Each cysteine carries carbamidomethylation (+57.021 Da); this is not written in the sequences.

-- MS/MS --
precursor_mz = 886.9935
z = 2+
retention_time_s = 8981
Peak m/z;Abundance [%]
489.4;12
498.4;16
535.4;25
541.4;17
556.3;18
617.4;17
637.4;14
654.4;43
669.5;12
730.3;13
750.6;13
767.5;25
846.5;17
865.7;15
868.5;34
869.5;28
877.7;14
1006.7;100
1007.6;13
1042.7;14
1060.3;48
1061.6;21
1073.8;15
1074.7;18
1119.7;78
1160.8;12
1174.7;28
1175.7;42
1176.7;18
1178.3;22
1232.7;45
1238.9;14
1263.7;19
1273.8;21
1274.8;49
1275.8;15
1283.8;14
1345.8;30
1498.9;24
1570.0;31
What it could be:
* NVDVLLIDDIQFLAGK (strong)
Mods: none | Monoisotopic mass: 1771.9720 Da | Cleavages seen: 7 of 15 | Protein: Chromosomal replication initiator protein DnaA (dnaA, P05648) | Residues: 207-222 | Protein's organism: Bacillus subtilis | Order not fixed by the main ion series: N1-V4, D8-Q11, F12-L13, G15-K16
Assignments:
y5	535.4
y9	1006.7
y10	1119.7
y11	1232.7
y12	1345.8
b5	541.4
b6	654.4
b7	767.5
b11	1238.9
b13	1498.9
b14	1570.0
b6-NH3	637.4
b7-NH3	750.6
y9 13C	1007.6

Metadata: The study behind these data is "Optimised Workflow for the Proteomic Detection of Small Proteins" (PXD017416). Taxon: Bacillus subtilis subsp. subtilis str. 168. Protease: trypsin. The spectra were recorded with CID fragmentation. MS2 resolution: low (0.5 m/z tolerance).